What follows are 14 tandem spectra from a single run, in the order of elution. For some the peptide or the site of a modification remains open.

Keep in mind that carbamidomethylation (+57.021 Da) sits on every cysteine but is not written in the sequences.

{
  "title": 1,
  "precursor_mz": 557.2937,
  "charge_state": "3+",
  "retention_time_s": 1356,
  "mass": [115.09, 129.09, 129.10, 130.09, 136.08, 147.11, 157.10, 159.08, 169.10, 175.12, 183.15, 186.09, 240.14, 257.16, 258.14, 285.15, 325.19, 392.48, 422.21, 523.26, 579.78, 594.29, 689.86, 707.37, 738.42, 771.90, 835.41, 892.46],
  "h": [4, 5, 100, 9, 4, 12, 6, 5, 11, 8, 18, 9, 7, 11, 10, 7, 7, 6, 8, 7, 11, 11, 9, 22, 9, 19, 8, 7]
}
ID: KVGQVHEGQLATM[Oxidation]QK
Match confidence: firm, 99%
What each peak is: 147.11 is y(1), 422.21 is y(3), 523.26 is y(4), 594.29 is y(5), 707.37 is y(6), 892.46 is y(8), 579.78 is y(10) 2+, 325.19 is b(6) 2+, 129.10 is y(1)-H2O, 130.09 is y(1)-NH3, 257.16 is y(2)-H2O, 258.14 is y(2)-NH3, 689.86 is b(13)-NH3 2+, 285.15 is int. VGQ

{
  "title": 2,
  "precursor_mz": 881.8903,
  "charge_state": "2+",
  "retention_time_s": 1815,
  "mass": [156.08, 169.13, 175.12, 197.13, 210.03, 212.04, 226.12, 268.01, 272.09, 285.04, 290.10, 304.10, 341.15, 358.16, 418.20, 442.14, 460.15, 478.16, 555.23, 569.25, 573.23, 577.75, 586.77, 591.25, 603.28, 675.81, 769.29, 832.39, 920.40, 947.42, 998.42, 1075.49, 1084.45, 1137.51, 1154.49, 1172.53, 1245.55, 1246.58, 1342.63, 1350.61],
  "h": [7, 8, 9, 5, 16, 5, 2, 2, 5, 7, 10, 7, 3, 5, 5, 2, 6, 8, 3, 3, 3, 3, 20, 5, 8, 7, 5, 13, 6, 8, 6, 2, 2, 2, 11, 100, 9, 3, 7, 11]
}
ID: SSDMGLPQDTQGQGADR
Match confidence: firm, 99%
What each peak is: 175.12 is y(1), 418.20 is y(4), 603.28 is y(6), 832.39 is y(8), 947.42 is y(9), 1075.49 is y(10), 1172.53 is y(11), 586.77 is y(11) 2+, 1342.63 is y(13), 290.10 is b(3), 478.16 is b(5), 591.25 is b(6), 272.09 is b(3)-H2O, 460.15 is b(5)-H2O, 573.23 is b(6)-H2O, 226.12 is int. PQ, 304.10 is int. DMG, 341.15 is int. PQD

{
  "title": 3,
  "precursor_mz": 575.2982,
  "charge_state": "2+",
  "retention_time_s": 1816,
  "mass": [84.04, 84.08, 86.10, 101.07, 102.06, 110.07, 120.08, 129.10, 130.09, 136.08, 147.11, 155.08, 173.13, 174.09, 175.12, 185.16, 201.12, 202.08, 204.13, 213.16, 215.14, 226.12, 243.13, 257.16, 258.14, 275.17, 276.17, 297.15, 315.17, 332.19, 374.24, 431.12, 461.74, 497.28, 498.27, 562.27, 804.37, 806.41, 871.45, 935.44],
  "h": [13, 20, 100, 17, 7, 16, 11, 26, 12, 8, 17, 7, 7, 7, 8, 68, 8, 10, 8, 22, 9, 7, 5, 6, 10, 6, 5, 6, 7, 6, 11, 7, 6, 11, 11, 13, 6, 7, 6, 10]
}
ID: VGQTDFAVNAK
Match confidence: tentative, 60%
What each peak is: 147.11 is y(1), 332.19 is y(3), 130.09 is y(1)-NH3, 201.12 is y(2)-NH3, 315.17 is y(3)-NH3, 129.10 is a(2), 257.16 is a(3), 84.04 is imm Q-NH3, 84.08 is imm K-NH3, 101.07 is imm Q, 120.08 is imm F

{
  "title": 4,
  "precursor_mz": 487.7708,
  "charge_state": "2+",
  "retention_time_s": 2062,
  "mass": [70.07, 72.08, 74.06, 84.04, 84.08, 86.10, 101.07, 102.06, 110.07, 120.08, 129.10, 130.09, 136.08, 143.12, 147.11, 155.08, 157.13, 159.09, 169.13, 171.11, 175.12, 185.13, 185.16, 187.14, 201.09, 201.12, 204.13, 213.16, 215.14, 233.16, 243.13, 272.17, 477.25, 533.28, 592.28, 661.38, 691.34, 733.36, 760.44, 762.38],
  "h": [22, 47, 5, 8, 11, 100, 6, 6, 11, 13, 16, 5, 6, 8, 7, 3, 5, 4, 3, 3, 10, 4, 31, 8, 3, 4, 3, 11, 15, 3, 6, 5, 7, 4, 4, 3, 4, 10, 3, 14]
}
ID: VLAVDCGIK
Match confidence: firm, 99%
What each peak is: 147.11 is y(1), 477.25 is y(4), 592.28 is y(5), 691.34 is y(6), 762.38 is y(7), 213.16 is b(2), 129.10 is y(1)-H2O, 130.09 is y(1)-NH3, 185.16 is a(2), 143.12 is int. AV-CO, 157.13 is int. LA-CO, 171.11 is int. AV, 185.13 is int. LA, 72.08 is imm V, 84.08 is imm K-NH3, 86.10 is imm L/I

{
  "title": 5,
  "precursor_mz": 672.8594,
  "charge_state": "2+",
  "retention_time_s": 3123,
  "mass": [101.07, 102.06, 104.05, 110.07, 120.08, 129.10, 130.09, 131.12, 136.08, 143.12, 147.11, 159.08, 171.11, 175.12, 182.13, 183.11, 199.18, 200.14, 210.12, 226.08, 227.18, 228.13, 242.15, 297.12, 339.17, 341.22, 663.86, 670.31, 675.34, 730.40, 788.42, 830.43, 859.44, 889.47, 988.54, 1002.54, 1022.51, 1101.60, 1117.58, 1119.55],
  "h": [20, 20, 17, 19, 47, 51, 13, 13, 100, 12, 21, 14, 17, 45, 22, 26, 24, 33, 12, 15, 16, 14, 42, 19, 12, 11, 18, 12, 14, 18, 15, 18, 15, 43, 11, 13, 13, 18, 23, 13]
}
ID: QVEVTLNSLGER
Match confidence: firm, 99%
What each peak is: 175.12 is y(1), 675.34 is y(6), 788.42 is y(7), 889.47 is y(8), 988.54 is y(9), 1117.58 is y(10), 228.13 is b(2), 210.12 is b(2)-H2O, 339.17 is b(3)-H2O, 101.07 is a(1), 200.14 is a(2), 663.86 is prec-H2O 2+, 102.06 is imm E

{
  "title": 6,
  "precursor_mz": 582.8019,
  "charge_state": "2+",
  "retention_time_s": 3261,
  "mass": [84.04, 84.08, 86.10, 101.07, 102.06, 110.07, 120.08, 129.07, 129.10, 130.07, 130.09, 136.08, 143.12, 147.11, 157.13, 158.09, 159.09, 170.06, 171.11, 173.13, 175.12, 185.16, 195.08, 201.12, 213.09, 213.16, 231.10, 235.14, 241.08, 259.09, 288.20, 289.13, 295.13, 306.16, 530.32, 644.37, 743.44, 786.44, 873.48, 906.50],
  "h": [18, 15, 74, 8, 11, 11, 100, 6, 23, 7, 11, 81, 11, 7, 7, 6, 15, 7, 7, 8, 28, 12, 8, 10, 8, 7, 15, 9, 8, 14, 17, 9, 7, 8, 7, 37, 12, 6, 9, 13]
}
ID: SGFSDLQIAAR
Match confidence: good, 90%
What each peak is: 175.12 is y(1), 786.44 is y(7), 873.48 is y(8), 158.09 is y(1)-NH3, 84.04 is imm Q-NH3, 86.10 is imm L/I, 101.07 is imm Q, 120.08 is imm F

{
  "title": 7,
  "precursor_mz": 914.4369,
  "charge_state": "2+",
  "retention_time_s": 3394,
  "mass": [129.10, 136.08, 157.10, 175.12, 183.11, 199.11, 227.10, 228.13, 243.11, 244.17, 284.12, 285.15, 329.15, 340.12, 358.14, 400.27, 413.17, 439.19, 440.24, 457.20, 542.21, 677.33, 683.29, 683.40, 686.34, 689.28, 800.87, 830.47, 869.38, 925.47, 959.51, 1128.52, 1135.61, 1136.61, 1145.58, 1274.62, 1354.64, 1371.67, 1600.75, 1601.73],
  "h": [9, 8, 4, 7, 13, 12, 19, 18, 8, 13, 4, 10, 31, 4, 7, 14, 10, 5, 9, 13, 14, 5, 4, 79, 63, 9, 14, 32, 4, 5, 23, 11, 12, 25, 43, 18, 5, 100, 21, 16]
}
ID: GAVGGDPEGEEFPWRPK
Match confidence: firm, 99%
What each peak is: 244.17 is y(2), 400.27 is y(3), 683.40 is y(5), 830.47 is y(6), 959.51 is y(7), 1145.58 is y(9), 1274.62 is y(10), 1371.67 is y(11), 686.34 is y(11) 2+, 1600.75 is y(14), 800.87 is y(14) 2+, 228.13 is b(3), 285.15 is b(4), 457.20 is b(6), 129.10 is y(1)-H2O, 1354.64 is y(11)-NH3, 677.33 is y(11)-H2O 2+, 439.19 is b(6)-H2O, 157.10 is int. VG, 199.11 is int. PE-CO, 227.10 is int. PE, 284.12 is int. PEG, 329.15 is int. VGGD, 413.17 is int. PEGE, 440.24 is int. PWR, 542.21 is int. PEGEE, 689.28 is int. PEGEEF

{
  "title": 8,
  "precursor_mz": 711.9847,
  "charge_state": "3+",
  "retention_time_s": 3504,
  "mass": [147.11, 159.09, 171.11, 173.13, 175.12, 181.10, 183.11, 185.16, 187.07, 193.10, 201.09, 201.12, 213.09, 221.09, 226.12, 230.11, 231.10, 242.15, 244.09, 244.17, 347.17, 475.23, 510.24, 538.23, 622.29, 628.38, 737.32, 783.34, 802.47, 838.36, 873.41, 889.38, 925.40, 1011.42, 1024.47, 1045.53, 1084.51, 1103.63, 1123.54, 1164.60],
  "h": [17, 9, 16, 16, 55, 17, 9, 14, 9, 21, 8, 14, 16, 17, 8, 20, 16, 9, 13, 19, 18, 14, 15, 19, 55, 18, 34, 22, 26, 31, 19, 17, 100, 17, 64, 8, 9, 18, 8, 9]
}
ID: GIM[Oxidation]GYTEDQVVSTDFQGDR
Match confidence: firm, 99%
What each peak is: 175.12 is y(1), 347.17 is y(3), 475.23 is y(4), 622.29 is y(5), 737.32 is y(6), 838.36 is y(7), 925.40 is y(8), 1024.47 is y(9), 1123.54 is y(10), 171.11 is b(2), 538.23 is b(5), 1011.42 is b(9), 510.24 is a(5), 193.10 is int. GY-CO, 213.09 is int. TE-H2O, 221.09 is int. GY, 231.10 is int. TE, 244.09 is int. DQ

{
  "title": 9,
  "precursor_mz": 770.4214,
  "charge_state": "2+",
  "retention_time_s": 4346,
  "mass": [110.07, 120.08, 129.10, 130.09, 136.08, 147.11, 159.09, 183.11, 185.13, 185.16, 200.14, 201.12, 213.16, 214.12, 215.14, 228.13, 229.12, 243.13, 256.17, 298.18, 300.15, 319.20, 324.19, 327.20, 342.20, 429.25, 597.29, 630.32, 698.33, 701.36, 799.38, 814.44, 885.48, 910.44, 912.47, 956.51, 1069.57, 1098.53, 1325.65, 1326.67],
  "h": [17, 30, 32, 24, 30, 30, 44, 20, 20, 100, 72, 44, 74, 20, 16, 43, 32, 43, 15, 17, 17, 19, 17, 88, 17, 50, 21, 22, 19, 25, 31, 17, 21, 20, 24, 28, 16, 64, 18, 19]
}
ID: EVLELAALASNPANK
Match confidence: firm, 99%
What each peak is: 147.11 is y(1), 429.25 is y(4), 630.32 is y(6), 701.36 is y(7), 814.44 is y(8), 885.48 is y(9), 956.51 is y(10), 229.12 is b(2), 342.20 is b(3), 129.10 is y(1)-H2O, 130.09 is y(1)-NH3, 324.19 is b(3)-H2O, 201.12 is a(2), 256.17 is int. LAA, 327.20 is int. AALA

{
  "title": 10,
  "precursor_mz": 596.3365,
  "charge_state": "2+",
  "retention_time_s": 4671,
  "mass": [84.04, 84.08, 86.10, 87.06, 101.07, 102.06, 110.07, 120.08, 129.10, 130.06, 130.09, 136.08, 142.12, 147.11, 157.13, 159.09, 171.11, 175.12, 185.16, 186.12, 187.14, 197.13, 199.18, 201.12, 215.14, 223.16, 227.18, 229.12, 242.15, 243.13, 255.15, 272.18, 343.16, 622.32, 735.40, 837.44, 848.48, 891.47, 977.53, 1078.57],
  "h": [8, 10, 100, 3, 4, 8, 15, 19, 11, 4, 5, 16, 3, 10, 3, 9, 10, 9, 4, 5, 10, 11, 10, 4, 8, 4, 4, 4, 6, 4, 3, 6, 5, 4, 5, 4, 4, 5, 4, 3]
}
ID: LTELINDFVK
Match confidence: firm, 99%
What each peak is: 147.11 is y(1), 622.32 is y(5), 735.40 is y(6), 848.48 is y(7), 977.53 is y(8), 1078.57 is y(9), 215.14 is b(2), 129.10 is y(1)-H2O, 130.09 is y(1)-NH3, 197.13 is b(2)-H2O, 187.14 is a(2), 199.18 is int. LI-CO, 227.18 is int. LI, 243.13 is int. EL, 343.16 is int. IND, 84.04 is imm E-H2O, 84.08 is imm K-NH3, 86.10 is imm L/I, 87.06 is imm N, 102.06 is imm E, 120.08 is imm F

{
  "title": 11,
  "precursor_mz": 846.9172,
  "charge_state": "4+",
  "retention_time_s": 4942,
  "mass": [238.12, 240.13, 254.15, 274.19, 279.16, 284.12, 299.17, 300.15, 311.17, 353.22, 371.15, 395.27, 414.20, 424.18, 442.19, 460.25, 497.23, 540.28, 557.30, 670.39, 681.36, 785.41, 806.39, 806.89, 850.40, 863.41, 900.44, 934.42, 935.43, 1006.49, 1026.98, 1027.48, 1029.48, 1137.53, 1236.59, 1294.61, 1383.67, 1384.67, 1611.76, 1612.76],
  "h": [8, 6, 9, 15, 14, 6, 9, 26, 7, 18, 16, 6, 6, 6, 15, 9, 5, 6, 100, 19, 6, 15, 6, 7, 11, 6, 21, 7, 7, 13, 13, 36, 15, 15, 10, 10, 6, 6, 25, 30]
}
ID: ALDAPNVGEEAVVLVHPTCGPTQEDDIPGEVR
Match confidence: good, 90%
What each peak is: 274.19 is y(2), 460.25 is y(4), 557.30 is y(5), 279.16 is y(5) 2+, 670.39 is y(6), 785.41 is y(7), 900.44 is y(8), 1029.48 is y(9), 300.15 is b(3), 540.28 is y(5)-NH3, 1006.49 is b(20)-H2O 2+, 284.12 is int. DAP, 311.17 is int. PNV
Another precursor seems to contribute: VIISAPSADAPMFVMGVNHTSYTK [z=3] - 850.40 is y(7), 1137.53 is y(10), 1383.67 is y(12), 1611.76 is y(14)

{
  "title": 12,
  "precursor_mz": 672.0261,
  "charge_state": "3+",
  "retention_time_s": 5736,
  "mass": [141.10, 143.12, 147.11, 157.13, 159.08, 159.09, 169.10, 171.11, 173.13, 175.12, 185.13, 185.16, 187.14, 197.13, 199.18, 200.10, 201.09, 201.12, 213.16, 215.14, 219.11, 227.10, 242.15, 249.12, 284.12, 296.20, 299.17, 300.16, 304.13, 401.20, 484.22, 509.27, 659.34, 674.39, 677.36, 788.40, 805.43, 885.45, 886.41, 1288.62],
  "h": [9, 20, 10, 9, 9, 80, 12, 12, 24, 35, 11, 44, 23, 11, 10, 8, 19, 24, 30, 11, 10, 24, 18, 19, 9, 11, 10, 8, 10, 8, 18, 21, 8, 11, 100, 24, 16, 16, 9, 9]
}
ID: LVTVAEIPEWAQPAFGGTK
Match confidence: good, 90%
What each peak is: 147.11 is y(1), 509.27 is y(5), 677.36 is y(7), 1288.62 is y(12), 213.16 is b(2), 788.40 is y(8)-NH3, 296.20 is b(3)-H2O, 185.16 is a(2), 141.10 is int. PA-CO, 143.12 is int. VA-CO, 159.08 is int. GT, 169.10 is int. PA, 171.11 is int. VA, 173.13 is int. VT-CO, 200.10 is int. AQ, 201.09 is int. AE, 201.12 is int. VT, 219.11 is int. AF, 227.10 is int. PE, 300.16 is int. VAE, 401.20 is int. TVAE, 484.22 is int. PEWA, 159.09 is imm W

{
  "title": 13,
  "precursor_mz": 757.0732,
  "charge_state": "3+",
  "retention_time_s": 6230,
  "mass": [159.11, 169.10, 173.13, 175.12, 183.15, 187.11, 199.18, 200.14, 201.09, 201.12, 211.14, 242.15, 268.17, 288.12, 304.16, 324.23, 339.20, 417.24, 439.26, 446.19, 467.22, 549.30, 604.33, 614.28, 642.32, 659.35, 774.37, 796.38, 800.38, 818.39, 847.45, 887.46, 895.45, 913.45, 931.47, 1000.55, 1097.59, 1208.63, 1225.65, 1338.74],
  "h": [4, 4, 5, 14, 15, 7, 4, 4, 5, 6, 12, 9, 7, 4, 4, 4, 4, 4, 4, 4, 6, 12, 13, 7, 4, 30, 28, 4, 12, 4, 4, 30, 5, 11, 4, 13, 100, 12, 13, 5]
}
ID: VSVTGSAESLIQPLLDNQLER
Match confidence: firm, 99%
What each peak is: 175.12 is y(1), 304.16 is y(2), 417.24 is y(3), 659.35 is y(5), 774.37 is y(6), 887.46 is y(7), 1000.55 is y(8), 1097.59 is y(9), 549.30 is y(9) 2+, 1225.65 is y(10), 1338.74 is y(11), 187.11 is b(2), 818.39 is b(9), 931.47 is b(10), 642.32 is y(5)-NH3, 1208.63 is y(10)-NH3, 604.33 is y(10)-H2O 2+, 169.10 is b(2)-H2O, 268.17 is b(3)-H2O, 800.38 is b(9)-H2O, 913.45 is b(10)-H2O, 159.11 is a(2), 173.13 is int. VT-CO, 183.15 is int. PL-CO, 201.09 is int. AE, 201.12 is int. VT, 211.14 is int. PL, 242.15 is int. IQ, 288.12 is int. SAE, 324.23 is int. PLL, 339.20 is int. IQP, 439.26 is int. PLLD

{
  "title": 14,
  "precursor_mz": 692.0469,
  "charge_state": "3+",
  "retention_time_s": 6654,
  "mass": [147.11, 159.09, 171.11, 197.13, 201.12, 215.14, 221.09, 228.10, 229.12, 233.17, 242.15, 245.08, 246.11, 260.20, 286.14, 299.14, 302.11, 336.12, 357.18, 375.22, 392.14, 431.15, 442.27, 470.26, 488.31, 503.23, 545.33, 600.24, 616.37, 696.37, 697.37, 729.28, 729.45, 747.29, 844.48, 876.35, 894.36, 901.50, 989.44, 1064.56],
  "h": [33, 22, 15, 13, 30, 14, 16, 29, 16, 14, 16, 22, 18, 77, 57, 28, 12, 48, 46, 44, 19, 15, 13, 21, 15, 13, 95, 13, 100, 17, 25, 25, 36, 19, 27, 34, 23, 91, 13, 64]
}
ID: AAEDLGHLLPGLEAAVAAVEK
Match confidence: tentative, 60%
What each peak is: 147.11 is y(1), 375.22 is y(3), 616.37 is y(6), 844.48 is y(17) 2+
Another precursor seems to contribute: SGTAWDEFIYGDLAGLDLK [z=3] - 246.11 is b(3), 260.20 is y(2), 488.31 is y(4), 503.23 is b(5), 545.33 is y(5), 729.45 is y(7), 747.29 is b(7), 901.50 is y(9), 1064.56 is y(10)

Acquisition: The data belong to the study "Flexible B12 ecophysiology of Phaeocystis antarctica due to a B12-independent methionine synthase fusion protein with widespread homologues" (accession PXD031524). In terms of species, the sample is from Phaeocystis antarctica. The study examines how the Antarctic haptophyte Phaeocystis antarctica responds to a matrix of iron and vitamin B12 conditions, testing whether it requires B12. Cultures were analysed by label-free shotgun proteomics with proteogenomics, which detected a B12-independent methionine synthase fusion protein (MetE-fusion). The enzyme used for digestion was trypsin. Spectra were acquired on Q Exactive.